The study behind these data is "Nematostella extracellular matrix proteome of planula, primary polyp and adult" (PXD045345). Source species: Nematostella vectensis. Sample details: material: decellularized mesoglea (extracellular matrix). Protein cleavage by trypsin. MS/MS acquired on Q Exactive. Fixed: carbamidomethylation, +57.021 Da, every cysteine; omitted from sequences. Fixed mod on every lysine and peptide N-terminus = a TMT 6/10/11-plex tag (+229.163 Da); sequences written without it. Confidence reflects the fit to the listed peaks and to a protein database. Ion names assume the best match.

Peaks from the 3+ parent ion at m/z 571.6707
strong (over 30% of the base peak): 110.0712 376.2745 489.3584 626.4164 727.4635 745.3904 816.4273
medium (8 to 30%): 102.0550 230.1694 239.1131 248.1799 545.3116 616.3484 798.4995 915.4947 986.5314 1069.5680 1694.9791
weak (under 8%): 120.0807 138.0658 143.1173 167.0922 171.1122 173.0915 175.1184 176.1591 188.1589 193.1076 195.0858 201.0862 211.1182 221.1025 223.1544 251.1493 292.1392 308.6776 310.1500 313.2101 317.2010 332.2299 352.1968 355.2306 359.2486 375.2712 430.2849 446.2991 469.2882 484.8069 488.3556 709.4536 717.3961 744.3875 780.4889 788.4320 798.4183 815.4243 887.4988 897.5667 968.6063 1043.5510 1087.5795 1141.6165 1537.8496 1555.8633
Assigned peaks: y1 at 376.2745; y2 at 489.3584; y3 at 626.4164; y4 at 727.4635; y5 at 798.4995; y6 at 897.5667; y7 at 968.6063; y7^2 at 484.8069; b1 at 317.2010; b2 at 430.2849; b3 at 545.3116; b4 at 616.3484; b5 at 745.3904; b6 at 816.4273; b7 at 915.4947; b8 at 986.5314; b9 at 1087.5795; y1-NH3 at 359.2486; y4-H2O at 709.4536; y4-H2O^2 at 355.2306; y5-H2O at 780.4889; b6-H2O at 798.4183; b9-H2O at 1069.5680; a5 at 717.3961; a6 at 788.4320; a7 at 887.4988; internal AV-CO at 143.1173; internal AV at 171.1122; internal AT at 173.0915; internal AE at 201.0862; internal TH-CO at 211.1182; internal TH-H2O at 221.1025; internal HL-CO at 223.1544; internal TH at 239.1131; internal HL at 251.1493; internal ATH-H2O at 292.1392; internal ATH at 310.1500; internal THL at 352.1968; immonium E at 102.0550; immonium H at 110.0712; cleaved tag at 230.1694
Assignment: SLDAEAVATHLK
Match confidence: confident, 99%
Mods: only the fixed ones
Formula: C70[13C]8H131N17[15N]2O23
Monoisotopic mass: 1711.9874 Da
Intensity explained: 90%
Backbone bonds with an ion: 11 of 11
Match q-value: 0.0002
Protein match: HEPN domain-containing protein (NEMVEDRAFT_v1g199235, A7RMC3)
Position in protein: 551-562
Species: Nematostella vectensis
Order not shown by the fragments: none